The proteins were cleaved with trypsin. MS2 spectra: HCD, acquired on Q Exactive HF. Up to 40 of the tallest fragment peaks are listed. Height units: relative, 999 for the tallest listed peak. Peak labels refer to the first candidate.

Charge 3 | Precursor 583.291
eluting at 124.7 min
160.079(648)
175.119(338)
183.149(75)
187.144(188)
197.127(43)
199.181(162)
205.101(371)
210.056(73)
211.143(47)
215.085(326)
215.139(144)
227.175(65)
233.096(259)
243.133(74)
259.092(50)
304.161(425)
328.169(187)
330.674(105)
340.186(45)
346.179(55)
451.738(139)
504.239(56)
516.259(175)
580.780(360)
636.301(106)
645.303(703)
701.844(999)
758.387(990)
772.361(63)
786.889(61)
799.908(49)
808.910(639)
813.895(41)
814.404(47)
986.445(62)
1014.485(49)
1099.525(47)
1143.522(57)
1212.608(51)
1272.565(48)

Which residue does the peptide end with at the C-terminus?
R (arginine).

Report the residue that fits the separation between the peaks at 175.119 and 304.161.
The step is 129.042; glutamate (E) has residue mass 129.043 and matches it.

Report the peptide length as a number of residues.
14 amino acid residues.

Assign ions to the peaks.
175.119 = y1, 187.144 = int(TL-CO), 197.127 = int(TL-H2O), 199.181 = int(LL-CO), 205.101 = a2, 215.085 = b2-H2O, 215.139 = int(TL), 227.175 = int(LL), 233.096 = b2, 243.133 = int(LE), 259.092 = int(EE), 304.161 = y2, 328.169 = b3-H2O, 330.674 = y5(2+), 346.179 = b3, 451.738 = y7(2+), 504.239 = y4, 516.259 = y8(2+), 580.780 = y9(2+), 636.301 = y10-H2O(2+), 645.303 = y10(2+), 701.844 = y11(2+), 758.387 = y12(2+), 772.361 = y6-NH3, 799.908 = y13-H2O(2+), 808.910 = y13(2+), 1014.485 = y8-NH3, 1143.522 = y9-NH3, 1272.565 = y10-NH3

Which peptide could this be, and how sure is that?
MTLLEEELERAEER
Estimated probability: 99%